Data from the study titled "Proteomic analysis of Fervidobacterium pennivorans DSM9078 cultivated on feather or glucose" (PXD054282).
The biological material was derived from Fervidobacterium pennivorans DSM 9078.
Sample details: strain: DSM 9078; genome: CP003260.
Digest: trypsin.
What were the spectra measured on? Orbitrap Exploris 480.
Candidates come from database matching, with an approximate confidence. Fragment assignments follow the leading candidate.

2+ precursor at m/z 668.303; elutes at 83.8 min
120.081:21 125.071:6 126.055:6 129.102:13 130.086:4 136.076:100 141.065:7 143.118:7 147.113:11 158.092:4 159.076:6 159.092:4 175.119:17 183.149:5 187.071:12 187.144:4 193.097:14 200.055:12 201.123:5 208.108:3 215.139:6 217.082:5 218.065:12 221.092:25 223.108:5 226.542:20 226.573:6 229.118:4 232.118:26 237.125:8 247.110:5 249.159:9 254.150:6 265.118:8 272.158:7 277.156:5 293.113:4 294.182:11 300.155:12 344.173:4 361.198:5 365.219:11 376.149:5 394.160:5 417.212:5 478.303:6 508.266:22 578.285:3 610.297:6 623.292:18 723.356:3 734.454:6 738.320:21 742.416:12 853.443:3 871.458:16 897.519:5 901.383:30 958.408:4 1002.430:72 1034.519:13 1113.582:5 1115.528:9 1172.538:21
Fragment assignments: 136.076 imm. Y, 1002.430 y7, 901.383 y6, 221.092 b2, 508.266 y3, 1172.538 y9, 738.320 y5, 120.081 imm. F, 623.292 y4, 175.119 y1, 193.097 a2, 237.125 internal-TY-CO, 265.118 internal-TY, 272.158 internal-GIT, 254.150 internal-GIT-H2O, 215.139 internal-IT, 417.212 b4-H2O, 361.198 y2, 187.144 internal-IT-CO, 344.173 y2-NH3, 159.092 imm. W, 158.092 y1-NH3
Leading candidate: YGITYDDFWR
Est. probability: 99%
Mods: none
Chemical formula: C64H82N14O18
Explained intensity: 56%
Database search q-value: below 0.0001
Source protein: Periplasmic component of amino acid ABC-type transporter/signal transduction system (Ferpe_1931, H9UEN7)
Protein positions: 479-488
Measured neutral mass: 1334.591 Da
Stretches of unproven order: none
Apparently also in the isolation window: ADLYETYLAFK/2 at m/z 667.34, with 147.113 y1, 187.071 b2, 294.182 y2, 300.155 b3, 365.219 y3, 478.303 y4, 742.416 y6, 871.458 y7, 1034.519 y8